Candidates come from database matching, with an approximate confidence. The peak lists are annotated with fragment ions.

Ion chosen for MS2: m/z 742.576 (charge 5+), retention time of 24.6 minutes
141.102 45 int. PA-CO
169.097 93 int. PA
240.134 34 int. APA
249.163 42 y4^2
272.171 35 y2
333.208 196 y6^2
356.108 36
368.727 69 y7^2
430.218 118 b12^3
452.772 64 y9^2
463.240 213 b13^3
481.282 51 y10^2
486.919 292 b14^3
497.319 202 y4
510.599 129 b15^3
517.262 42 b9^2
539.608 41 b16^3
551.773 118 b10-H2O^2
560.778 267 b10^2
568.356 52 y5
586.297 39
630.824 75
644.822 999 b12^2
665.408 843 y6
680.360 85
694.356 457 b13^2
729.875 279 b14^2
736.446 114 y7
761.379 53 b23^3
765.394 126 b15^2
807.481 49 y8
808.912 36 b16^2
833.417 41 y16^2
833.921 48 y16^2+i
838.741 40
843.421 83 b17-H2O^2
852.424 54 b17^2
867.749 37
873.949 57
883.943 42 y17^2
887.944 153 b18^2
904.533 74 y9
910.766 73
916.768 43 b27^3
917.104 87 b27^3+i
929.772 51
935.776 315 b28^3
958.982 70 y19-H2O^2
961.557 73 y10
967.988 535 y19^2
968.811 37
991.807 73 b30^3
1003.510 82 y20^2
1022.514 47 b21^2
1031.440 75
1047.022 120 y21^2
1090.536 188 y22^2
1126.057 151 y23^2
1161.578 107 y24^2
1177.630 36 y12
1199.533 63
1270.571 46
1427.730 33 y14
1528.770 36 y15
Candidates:
- RSRPQASSYSPAVAASSAPATHTSYSEGPAAPAPKPR (confidence 0.99)
PTMs: none
Molecular formula: C159H250N50O53
Explained intensity: 91%
Protein match: Isoform 2 of LIM domain-binding protein 3 (LDB3, O75112-2)
Location: 250-286
Species: Homo sapiens

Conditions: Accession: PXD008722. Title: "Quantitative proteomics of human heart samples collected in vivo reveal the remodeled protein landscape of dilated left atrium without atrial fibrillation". The material is from Homo sapiens. Sample conditions: material: right atrium biopsy; clinical group: mitral valve regurgitation; fraction: 7. The digesting enzyme was trypsin. The instrument was Q Exactive, and the fragmentation method was HCD.